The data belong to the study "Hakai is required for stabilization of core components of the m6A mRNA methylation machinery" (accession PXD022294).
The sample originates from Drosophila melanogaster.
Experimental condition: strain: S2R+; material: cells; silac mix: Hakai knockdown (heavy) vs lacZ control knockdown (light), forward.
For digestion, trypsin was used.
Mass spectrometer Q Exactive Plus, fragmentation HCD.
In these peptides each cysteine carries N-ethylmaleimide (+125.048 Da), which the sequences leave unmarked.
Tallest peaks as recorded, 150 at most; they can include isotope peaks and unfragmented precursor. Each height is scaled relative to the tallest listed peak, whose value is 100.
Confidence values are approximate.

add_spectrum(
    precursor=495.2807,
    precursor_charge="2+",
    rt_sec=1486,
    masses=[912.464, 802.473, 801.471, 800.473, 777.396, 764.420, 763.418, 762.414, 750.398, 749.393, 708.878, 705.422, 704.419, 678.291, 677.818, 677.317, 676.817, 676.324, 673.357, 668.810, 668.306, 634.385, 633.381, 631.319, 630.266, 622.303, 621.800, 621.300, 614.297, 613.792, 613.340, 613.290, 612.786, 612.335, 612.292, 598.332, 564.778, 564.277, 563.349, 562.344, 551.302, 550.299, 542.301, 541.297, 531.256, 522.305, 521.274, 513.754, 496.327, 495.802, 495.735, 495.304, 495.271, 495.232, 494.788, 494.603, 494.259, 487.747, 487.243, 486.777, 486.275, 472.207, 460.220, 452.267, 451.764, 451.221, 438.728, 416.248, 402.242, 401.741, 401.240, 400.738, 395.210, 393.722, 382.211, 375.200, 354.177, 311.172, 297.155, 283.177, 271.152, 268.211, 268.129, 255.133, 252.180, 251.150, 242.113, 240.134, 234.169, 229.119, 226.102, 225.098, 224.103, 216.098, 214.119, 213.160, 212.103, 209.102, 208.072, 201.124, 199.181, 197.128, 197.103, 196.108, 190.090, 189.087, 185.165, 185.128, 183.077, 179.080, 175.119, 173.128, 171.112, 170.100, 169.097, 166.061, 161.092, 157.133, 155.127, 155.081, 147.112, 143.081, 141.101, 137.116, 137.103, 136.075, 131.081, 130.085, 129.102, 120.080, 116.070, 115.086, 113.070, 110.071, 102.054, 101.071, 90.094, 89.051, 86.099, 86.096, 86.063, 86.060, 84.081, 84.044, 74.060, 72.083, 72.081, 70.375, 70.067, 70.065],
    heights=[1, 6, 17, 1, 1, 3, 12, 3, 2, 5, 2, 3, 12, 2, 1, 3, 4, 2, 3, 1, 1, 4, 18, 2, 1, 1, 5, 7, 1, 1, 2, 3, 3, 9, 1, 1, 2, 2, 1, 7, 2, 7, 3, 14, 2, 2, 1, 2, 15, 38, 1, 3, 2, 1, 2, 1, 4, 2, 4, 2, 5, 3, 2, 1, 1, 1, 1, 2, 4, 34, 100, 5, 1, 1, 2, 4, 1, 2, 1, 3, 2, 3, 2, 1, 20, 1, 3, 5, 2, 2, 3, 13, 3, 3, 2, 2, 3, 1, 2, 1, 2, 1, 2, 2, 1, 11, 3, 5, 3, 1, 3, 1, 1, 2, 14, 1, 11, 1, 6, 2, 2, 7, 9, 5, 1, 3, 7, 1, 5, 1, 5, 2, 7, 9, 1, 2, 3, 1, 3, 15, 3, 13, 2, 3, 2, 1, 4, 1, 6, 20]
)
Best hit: STPAAGGPVPK[Label:13C(6)15N(2)]
Estimated probability: 99%
Mods: a heavy SILAC label on K11
Chemical formula: C37[13C]6H72N10[15N]2O14
Monoisotopic mass: 988.5433 Da
Error: +3.6 ppm
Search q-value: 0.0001
From protein: LD17611p (U3-55K, Q8MSW9)
Protein's organism: Drosophila melanogaster
Observed mass: 988.547 Da
Interpreted peaks:
70.065 → Imm-P
72.081 → Imm-V
74.060 → Imm-T
115.086 → internal AA-CO
137.116 → y1-H2O
141.101 → internal PA-CO
143.081 → internal AA
155.081 → internal GP
155.127 → y1
161.092 → a2
169.097 → internal PA
170.100 → internal PA M+1
189.087 → b2
190.090 → b2 M+1
197.128 → internal PV
212.103 → internal GGP
234.169 → y2-H2O
240.134 → internal PAA
252.180 → y2
268.129 → b3-H2O
297.155 → internal PAAG
311.172 → internal GGPV
354.177 → internal PAAGG
401.240 → y9++
401.741 → y9++ M+1
402.242 → y9++ M+2
451.764 → y10++
452.267 → y10++ M+1
486.275 → precursor-H2O++
486.777 → precursor-H2O++ M+1
562.344 → y6
563.349 → y6 M+1
621.300 → b8-H2O
622.303 → b8-H2O M+1
633.381 → y7
634.385 → y7 M+1
704.419 → y8
705.422 → y8 M+1
801.471 → y9
802.473 → y9 M+1